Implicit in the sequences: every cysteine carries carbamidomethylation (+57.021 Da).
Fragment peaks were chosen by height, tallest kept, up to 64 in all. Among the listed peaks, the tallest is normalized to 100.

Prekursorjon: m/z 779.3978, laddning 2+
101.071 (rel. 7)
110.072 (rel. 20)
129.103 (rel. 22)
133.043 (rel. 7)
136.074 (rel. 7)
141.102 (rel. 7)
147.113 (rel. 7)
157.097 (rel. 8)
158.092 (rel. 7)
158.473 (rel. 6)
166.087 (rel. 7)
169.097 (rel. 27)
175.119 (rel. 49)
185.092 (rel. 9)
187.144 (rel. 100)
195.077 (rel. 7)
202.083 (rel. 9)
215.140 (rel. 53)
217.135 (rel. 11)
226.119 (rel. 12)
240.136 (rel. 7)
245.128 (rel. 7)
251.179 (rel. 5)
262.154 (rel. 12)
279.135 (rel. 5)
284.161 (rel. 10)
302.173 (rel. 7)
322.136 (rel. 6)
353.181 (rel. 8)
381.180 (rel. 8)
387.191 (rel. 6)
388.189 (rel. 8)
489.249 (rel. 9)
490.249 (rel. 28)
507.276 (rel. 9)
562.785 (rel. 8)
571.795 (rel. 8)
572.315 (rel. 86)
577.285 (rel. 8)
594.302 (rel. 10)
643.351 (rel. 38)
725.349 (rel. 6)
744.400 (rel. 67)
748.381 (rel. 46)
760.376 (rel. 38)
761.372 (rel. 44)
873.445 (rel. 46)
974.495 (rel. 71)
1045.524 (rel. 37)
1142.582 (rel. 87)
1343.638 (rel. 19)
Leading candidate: TLSNPATETAPAAASR, probability 99%
Formula: C64H108N20O25; Calculated monoisotopic mass: 1556.7794 Da; Share of listed intensity explained: 67%; Bonds covered: 11 of 15; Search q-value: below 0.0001; Species: Neurospora crassa; Observed mass: 1556.781 Da
Assignments: 187.144: a2; 1142.582: y12; 572.315: y6; 974.495: y10; 744.400: y8; 215.140: b2; 175.119: y1; 873.445: y9; 643.351: y7; 1045.524: y11; 169.097: int(PA); 1343.638: y14; 262.154: y2; 284.161: b3-H2O; 202.083: int(SN); 571.795: y12^2; 562.785: y12-H2O^2; 141.102: int(PA-CO); 245.128: y2-NH3; 302.173: b3; 240.136: int(APA); 158.092: y1-NH3

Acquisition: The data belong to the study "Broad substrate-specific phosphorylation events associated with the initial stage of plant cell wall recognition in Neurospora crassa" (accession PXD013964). The sample was taken from Neurospora crassa. Proteins were subjected to digestion with trypsin. Data were collected on Q Exactive.